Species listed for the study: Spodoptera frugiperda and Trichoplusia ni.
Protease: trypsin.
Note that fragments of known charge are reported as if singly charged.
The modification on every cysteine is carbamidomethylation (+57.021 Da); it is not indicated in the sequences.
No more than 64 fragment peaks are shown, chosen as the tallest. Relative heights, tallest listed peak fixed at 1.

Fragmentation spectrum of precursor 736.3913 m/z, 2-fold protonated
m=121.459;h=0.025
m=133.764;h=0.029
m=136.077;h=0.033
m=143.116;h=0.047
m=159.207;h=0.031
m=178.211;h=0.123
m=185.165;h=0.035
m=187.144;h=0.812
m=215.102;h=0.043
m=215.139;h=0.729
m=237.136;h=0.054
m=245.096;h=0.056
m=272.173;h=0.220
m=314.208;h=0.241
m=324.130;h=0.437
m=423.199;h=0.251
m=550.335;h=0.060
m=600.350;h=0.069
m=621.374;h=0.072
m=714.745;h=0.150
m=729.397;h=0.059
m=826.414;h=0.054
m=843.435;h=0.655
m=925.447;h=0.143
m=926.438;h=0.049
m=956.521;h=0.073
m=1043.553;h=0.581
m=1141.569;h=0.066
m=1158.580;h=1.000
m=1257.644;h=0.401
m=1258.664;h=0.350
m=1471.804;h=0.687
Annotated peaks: 187.14 a2; 215.10 internal VD; 215.14 b2; 272.17 y2; 314.21 b3; 600.35 y5; 729.40 y6; 826.41 y7-NH3; 843.44 y7; 956.52 y8; 1043.55 y9; 1158.58 y10; 1257.64 y11
What it could be:
  TLVDSINENTLPR (near certain)
Calculated monoisotopic mass: 1470.7678 Da
Precursor error: +0.2 ppm
Matched intensity: 65%
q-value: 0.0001
Observed mass: 1470.768 Da